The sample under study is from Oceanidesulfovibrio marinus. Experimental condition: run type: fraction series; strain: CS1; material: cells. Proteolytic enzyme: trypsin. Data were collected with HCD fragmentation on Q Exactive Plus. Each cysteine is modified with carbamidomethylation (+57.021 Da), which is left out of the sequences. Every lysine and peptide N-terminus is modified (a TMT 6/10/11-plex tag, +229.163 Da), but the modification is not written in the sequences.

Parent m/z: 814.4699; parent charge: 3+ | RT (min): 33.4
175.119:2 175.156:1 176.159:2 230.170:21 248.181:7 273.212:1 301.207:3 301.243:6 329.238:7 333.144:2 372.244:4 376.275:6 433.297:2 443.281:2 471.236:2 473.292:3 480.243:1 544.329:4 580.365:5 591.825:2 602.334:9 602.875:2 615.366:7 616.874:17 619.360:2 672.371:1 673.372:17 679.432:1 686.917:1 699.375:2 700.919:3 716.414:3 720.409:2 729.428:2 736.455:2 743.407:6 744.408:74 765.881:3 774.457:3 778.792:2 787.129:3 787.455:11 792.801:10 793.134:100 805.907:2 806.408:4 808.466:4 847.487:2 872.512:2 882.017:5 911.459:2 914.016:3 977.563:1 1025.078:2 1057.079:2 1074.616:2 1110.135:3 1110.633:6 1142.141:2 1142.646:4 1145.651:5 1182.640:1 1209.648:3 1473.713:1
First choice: VNTAPYKPAGGTM(+15.99)VGFK 99%
Mods: oxidation on M13
Precursor error: +5.0 ppm
Cleavages seen: 11 of 16
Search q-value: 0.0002
Order not fixed by the main ion series: P5-K7, P8-A9, G11-T12, G15-F16
What each peak is:
precursor-CH4SO+++: 793.134
whole tag: 230.170
b7++: 616.874
b4: 615.366
b1: 329.238
y1: 376.275
a1: 301.243
y13-CH4SO++: 882.017
y10-CH4SO: 1145.651
y3: 580.365
b12++: 808.466
b3: 544.329
b9++: 700.919
y13++: 914.016
y10: 1209.648
b2: 443.281
y16-CH4SO++: 1025.078
y16++: 1057.079
b10++: 729.428
y8-CH4SO: 977.563
y4: 679.432